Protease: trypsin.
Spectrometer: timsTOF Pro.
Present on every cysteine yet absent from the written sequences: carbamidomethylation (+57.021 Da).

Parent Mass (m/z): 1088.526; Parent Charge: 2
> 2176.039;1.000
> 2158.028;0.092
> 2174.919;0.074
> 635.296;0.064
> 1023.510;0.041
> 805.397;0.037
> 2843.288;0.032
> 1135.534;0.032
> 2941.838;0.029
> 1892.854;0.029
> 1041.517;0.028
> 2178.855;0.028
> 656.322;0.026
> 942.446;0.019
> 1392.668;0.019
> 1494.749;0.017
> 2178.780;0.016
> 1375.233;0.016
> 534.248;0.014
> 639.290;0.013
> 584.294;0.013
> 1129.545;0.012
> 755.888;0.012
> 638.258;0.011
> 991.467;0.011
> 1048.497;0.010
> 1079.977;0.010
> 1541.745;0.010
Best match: GLIENEQGTVSGWGITETER (99%)
Elemental formula: C92H146N26O35
Calculated mass: 2175.0444 Da
Share of listed intensity explained: 79%
Bonds covered: 10 of 19
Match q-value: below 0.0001
From protein: Complement C1s subcomponent-like (c1s.2, A0A8C9YLK9)
Residues: 561-580
Fragment ions:
> 2176.039;1.000 "p"
> 2158.028;0.092 "n/a"
> 2174.919;0.074 "n/a"
> 635.296;0.064 "y5"
> 1023.510;0.041 "b10-H2O"
> 805.397;0.037 "y7"
> 2843.288;0.032 "n/a"
> 1135.534;0.032 "y10"
> 2941.838;0.029 "n/a"
> 1892.854;0.029 "y17"
> 1041.517;0.028 "b10"
> 2178.855;0.028 "n/a"
> 656.322;0.026 "b6"
> 942.446;0.019 "b9"
> 1392.668;0.019 "y13"
> 1494.749;0.017 "n/a"
> 2178.780;0.016 "n/a"
> 1375.233;0.016 "n/a"
> 534.248;0.014 "y4"
> 639.290;0.013 "b6-NH3"
> 584.294;0.013 "n/a"
> 1129.545;0.012 "n/a"
> 755.888;0.012 "n/a"
> 638.258;0.011 "n/a"
> 991.467;0.011 "y8"
> 1048.497;0.010 "y9"
> 1079.977;0.010 "n/a"
> 1541.745;0.010 "b15"